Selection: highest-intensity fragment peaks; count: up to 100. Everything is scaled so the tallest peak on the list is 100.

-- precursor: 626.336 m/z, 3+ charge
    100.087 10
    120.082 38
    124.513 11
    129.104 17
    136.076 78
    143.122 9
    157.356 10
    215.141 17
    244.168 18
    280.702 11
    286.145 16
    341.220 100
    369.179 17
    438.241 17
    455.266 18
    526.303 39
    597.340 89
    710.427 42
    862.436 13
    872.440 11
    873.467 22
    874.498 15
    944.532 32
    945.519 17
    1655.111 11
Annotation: {"y2 +PK": 244.168, "y3 +P": 341.220, "y4 +N": 455.266, "y5 +A": 526.303, "y6 +A": 597.340, "y7 +L": 710.427, "y9 +AY": 944.532, "b3 +DGL": 286.145, "b8": 862.436, "y1-H2O": 129.104, "y4-NH3": 438.241, "b4-H2O": 369.179, "internal LT": 215.141, "Imm-F": 120.082, "Imm-Y": 136.076}
Rank 1: DGLTLTNFAAYLAANPPK
Posterior probability: 0.99
PTMs: none | Explained intensity: 81% | Backbone bonds with an ion: 9 of 17 | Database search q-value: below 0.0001 | Observed mass: 1875.986 Da | Order not shown by the fragments: D1-L3, T4-F8, A10-Y11, P17-K18

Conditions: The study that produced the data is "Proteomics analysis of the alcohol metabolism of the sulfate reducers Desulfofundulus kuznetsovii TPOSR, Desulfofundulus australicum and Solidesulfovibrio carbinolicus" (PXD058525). Sample details: material: cells; genotype: wild type; treatment: electron donor: methanol; dose: 20 mM; medium: sulfate basal medium with cobalt and vitamin B12; time: mid-exponential phase. The protein sample was treated with trypsin for digestion. Acquisition details: instrument Orbitrap Exploris 480, fragmentation HCD.